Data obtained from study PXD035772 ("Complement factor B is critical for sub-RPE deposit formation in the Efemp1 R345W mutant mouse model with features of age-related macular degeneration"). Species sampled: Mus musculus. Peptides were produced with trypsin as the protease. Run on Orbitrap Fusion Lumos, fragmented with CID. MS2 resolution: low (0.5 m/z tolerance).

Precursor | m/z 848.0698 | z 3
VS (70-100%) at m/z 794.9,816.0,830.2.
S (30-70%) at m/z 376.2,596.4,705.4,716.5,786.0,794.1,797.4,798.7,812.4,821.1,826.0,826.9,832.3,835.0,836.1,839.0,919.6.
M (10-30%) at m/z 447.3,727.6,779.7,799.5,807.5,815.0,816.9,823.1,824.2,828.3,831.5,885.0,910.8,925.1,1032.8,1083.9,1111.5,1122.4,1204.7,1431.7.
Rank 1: (+229.16)-NDSIADC(+57.02)QANIM(+15.99)QMEEAK(+229.16) (leaning, 75%); alternatively (+229.16)-NDSIADC(+57.02)QANIMQM(+15.99)EEAK(+229.16) (doubtful, 15%)
Localization is not certain.
Labelled peaks, assuming the first: 376.2 is y1, 447.3 is y2, 705.4 is y4, 1111.5 is y7, 1204.7 is b9, 1431.7 is b11, 716.5 is b11++, 919.6 is b14++, 1083.9 is b17++